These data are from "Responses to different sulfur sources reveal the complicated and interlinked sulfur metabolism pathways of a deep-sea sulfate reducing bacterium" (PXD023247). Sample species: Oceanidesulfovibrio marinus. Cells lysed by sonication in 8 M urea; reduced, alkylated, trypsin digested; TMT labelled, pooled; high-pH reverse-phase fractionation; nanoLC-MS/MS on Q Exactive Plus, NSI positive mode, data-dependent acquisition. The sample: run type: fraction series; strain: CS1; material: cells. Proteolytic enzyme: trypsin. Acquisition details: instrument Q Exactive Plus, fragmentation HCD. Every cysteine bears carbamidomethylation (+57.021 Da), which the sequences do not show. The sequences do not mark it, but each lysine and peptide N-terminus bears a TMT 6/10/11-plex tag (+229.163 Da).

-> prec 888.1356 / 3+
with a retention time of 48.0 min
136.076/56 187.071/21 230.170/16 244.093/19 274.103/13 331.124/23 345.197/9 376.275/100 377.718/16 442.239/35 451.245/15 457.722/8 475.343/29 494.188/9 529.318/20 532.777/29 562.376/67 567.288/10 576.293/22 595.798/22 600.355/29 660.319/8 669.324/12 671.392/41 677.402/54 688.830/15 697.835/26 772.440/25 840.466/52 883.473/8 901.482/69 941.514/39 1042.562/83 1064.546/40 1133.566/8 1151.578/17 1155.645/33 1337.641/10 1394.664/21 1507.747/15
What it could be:
  DALAATEYSGEGLITTYDSVK	confident, 99%
Modifications: only the fixed ones | Mass error: +2.2 ppm | Share of listed intensity explained: 80% | Backbone bonds with an ion: 18 of 20 | Precursor neutral mass: 2661.385 Da | Order not shown by the fragments: A2-L3, G10-E11
Assignments:
  136.076 imm Y
  187.071 int GE
  230.170 cleaved tag
  244.093 int GEG
  274.103 int SGE
  331.124 int SGEG
  345.197 b1
  376.275 y1
  475.343 y2
  529.318 b3
  562.376 y3
  600.355 b4
  671.392 b5
  677.402 y4
  772.440 b6
  840.466 y5
  883.473 b7-H2O
  901.482 b7
  941.514 y6
  1042.562 y7
  1064.546 b8
  1133.566 b9-H2O
  1151.578 b9
  1155.645 y8
  1337.641 b11
  1394.664 b12
  1507.747 b13